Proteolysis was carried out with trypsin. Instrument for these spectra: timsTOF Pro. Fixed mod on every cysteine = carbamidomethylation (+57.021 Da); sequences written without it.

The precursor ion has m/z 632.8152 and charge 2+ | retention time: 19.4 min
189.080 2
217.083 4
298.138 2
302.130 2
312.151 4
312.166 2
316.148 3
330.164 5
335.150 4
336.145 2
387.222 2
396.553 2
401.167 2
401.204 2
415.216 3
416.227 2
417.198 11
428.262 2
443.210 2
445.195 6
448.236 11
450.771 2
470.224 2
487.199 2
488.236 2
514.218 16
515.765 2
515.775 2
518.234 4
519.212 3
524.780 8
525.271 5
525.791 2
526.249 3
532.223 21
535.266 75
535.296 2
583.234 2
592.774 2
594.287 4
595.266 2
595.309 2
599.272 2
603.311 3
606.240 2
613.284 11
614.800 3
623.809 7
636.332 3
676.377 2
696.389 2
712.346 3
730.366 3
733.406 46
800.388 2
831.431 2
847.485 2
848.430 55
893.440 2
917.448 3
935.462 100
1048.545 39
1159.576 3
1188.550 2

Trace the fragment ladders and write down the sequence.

The 2+ precursor ion, m/z 632.8152, has neutral mass 1263.616 Da.

y series, C-terminal end first, starting from the mass of water plus a proton (19.018):
y2 335.150: +316.132 = a gap that could be C(+57.02) + R
y3 448.236: +113.086 = L/I
y4 535.266: +87.030 = S
y6 733.406: +198.140 = a gap consistent with V + V
y7 848.430: +115.024 = D
y8 935.462: +87.032 = S
y9 1048.545: +113.083 = L/I
What is left from the last y ion to MH+: 216.08 = a gap that could be D + T, or E + S

b ladder from the N-terminus, baseline proton = 1.007:
b2 217.083: +216.076 = a gap that could be D + T, or E + S
b3 330.164: +113.081 = L/I
b4 417.198: +87.034 = S
b5 532.223: +115.025 = D
b7 730.366: +198.143 = a gap consistent with V + V

Putting the steps together: [216.076 Da]LSD[198.143 Da]SL[316.132 Da]. This is not a full sequence. Any L could be I.

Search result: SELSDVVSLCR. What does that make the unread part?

SE accounts for the 216.076 gap (calc. 216.075).
VV accounts for the 198.143 gap (calc. 198.137).
C(cam)R accounts for the 316.132 gap (calc. 316.132).
Total: 1263.613 Da calculated, 1263.616 Da from the precursor.

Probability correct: 99%
Labelled peaks: 935.46 y8, 535.27 y4, 848.43 y7, 733.41 y6, 1048.55 y9, 532.22 b5, 514.22 b5-H2O, 613.28 b6-H2O, 417.20 b4, 448.24 y3, 524.78 y9++, 623.81 prec-H2O++, 445.20 internal ELSD, 330.16 b3, 312.15 b3-H2O, 217.08 b2, 518.23 y4-NH3, 335.15 y2, 415.22 internal LSDV, 917.45 y8-H2O, 316.15 internal LSD, 1159.58 y10-H2O, 712.35 b7-H2O, 730.37 b7, 401.20 internal SDVV, 515.78 y9-H2O++, 298.14 internal LSD-H2O